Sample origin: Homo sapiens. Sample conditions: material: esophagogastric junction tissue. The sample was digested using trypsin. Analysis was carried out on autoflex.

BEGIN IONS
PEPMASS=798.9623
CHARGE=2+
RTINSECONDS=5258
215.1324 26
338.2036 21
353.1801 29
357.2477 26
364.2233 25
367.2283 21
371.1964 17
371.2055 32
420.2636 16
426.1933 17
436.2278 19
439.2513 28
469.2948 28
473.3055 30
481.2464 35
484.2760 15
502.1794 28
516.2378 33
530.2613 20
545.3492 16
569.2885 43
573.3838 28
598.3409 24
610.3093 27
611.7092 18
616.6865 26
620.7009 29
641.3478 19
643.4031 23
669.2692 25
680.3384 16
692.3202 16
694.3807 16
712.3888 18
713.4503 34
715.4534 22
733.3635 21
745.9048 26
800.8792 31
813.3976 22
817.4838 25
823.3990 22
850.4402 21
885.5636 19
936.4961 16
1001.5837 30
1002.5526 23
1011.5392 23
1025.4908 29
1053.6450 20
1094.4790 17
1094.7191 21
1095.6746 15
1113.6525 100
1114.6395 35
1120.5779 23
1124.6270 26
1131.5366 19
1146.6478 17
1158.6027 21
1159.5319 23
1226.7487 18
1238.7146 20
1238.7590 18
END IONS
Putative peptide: EQLLLDELVALVNK (confidence 90%)
Modifications: none | Theoretical neutral mass: 1595.9134 Da | Precursor mass error: -2.1 ppm | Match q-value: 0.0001 | From protein: EH domain-binding protein 1 (EHBP1, Q8NDI1) | Residues: 1175-1188 | Taxon: Homo sapiens | Precursor neutral mass: 1595.910 Da | Residues whose order the peaks leave open: E1-L3, L5-D6, E7-L8, V9-A10, L11-K14
Assignments: 1113.6525 [y10+]; 473.3055 [y4+]; 353.1801 [b3-H2O+]; 1124.6270 [b10+]; 643.4031 [y6+]; 1226.7487 [y11+]; 712.3888 [b6+]; 371.1964 [b3+]; 694.3807 [b6-H2O+]; 936.4961 [b8-H2O+]; 484.2760 [b4+]